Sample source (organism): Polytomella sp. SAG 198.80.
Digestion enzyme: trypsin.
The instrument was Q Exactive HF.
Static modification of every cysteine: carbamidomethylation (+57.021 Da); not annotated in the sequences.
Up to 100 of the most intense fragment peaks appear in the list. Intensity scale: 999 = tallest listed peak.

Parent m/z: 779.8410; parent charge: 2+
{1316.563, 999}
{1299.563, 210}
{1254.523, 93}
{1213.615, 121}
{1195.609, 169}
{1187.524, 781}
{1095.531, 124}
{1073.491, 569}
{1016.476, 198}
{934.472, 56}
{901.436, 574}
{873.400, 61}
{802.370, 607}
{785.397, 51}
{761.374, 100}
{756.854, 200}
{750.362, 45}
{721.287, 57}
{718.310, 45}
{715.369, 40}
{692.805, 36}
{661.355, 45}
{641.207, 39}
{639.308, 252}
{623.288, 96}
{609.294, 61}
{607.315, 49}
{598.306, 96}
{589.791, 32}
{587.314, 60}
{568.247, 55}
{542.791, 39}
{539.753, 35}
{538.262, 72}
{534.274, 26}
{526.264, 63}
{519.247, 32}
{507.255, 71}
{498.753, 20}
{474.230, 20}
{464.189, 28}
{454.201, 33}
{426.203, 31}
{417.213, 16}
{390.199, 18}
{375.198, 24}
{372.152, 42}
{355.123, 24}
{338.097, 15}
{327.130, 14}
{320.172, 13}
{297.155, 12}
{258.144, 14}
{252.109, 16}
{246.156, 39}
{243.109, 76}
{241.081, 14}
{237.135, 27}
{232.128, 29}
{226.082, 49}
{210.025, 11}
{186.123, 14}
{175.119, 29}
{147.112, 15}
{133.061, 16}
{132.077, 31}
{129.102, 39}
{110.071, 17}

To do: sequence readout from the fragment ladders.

The precursor at m/z 779.8410 with charge 2+ has a neutral mass of 1557.667 Da.

In the y series, reading runs from the C-terminus and begins at water plus a proton (19.018):
y1 175.119: +156.101 = R
y2 246.156: +71.037 = A
y3 375.198: +129.042 = E
y4 538.262: +163.064 = Y
y5 639.308: +101.046 = T
y6 802.370: +163.062 = Y
y7 901.436: +99.066 = V
y8 1016.476: +115.040 = D
y9 1073.491: +57.015 = G
y10 1187.524: +114.033 = N
y11 1316.563: +129.039 = E
Final y -> MH+: 242.11 = possibly E + L/I, or N + Q

The b ions, taken from the N-terminus, build up from a proton (1.007):
b2 243.109: +242.102 = possibly N + Q
b3 372.152: +129.043 = E

From these steps alone: <242.102>ENGDVYTYEAR.

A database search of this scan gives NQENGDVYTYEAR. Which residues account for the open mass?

242.102: NQ, 242.102 by calculation
Its calculated mass is 1557.670 Da, and the precursor gives 1557.667.

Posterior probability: 99%
Fragment ions: {"1316.563": "y11", "1187.524": "y10", "802.370": "y6", "901.436": "y7", "1073.491": "y9", "639.308": "y5", "1299.563": "y11-NH3", "1016.476": "y8", "243.109": "b2", "538.262": "y4", "226.082": "b2-NH3", "372.152": "b3", "246.156": "y2", "641.207": "b6-NH3", "175.119": "y1", "375.198": "y3", "355.123": "b3-NH3"}